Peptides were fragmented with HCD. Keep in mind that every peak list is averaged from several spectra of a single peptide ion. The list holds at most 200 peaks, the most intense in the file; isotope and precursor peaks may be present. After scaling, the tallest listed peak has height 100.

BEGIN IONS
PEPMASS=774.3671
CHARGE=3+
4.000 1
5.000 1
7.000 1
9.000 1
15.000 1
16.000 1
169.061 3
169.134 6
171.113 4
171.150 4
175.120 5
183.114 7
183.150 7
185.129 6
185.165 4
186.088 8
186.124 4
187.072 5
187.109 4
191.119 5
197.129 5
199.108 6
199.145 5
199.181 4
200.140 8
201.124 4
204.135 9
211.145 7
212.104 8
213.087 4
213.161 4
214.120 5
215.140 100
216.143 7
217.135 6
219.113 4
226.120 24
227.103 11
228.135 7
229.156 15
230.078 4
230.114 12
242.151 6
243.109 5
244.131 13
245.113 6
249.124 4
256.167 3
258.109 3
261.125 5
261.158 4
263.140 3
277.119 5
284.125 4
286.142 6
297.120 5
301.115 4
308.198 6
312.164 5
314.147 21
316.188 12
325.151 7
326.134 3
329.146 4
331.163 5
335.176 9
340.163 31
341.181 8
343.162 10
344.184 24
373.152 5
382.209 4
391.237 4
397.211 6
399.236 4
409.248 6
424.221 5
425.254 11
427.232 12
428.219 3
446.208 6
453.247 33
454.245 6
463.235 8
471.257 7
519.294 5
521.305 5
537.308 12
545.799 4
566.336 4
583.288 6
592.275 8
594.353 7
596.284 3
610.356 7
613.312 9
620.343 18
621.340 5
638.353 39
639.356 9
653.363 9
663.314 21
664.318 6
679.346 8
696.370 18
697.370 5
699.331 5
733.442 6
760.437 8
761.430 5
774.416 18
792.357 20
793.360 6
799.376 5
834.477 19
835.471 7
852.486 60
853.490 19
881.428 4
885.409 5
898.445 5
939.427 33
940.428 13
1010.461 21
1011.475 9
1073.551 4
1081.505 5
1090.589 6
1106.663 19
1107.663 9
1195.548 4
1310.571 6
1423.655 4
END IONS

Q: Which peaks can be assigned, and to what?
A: 169.061 -> b2-NH3 | 186.088 -> b2 | 186.124 -> y2-H2O | 187.109 -> y2-NH3 | 204.135 -> y2 | 286.142 -> internal-GEV | 297.120 -> b3-NH3 | 301.115 -> internal-DNA | 314.147 -> b3 | 329.146 -> internal-AEQ | 335.176 -> y3 | 343.162 -> internal-LDN | 373.152 -> internal-WGE | 399.236 -> a4 | 427.232 -> b4 | 446.208 -> y4-NH3 | 463.235 -> y4 | 592.275 -> y5 | 596.284 -> b5-NH3 | 613.312 -> b5 | 663.314 -> y6 | 664.318 -> y6 M+1 | 792.357 -> y7 | 793.360 -> y7 M+1 | 799.376 -> b7 | 898.445 -> b8 | 939.427 -> y8 | 940.428 -> y8 M+1 | 1010.461 -> y9 | 1011.475 -> y9 M+1 | 1081.505 -> y10 | 1195.548 -> y11 | 1310.571 -> y12 | 1423.655 -> y13

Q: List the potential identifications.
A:
- ANQLWGEVLDNAAFEAEQMGK: 99%

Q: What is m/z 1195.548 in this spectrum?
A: That peak, m/z 1195.548, is y11: the last 11 residues (NAAFEAEQMGK), charge 1+.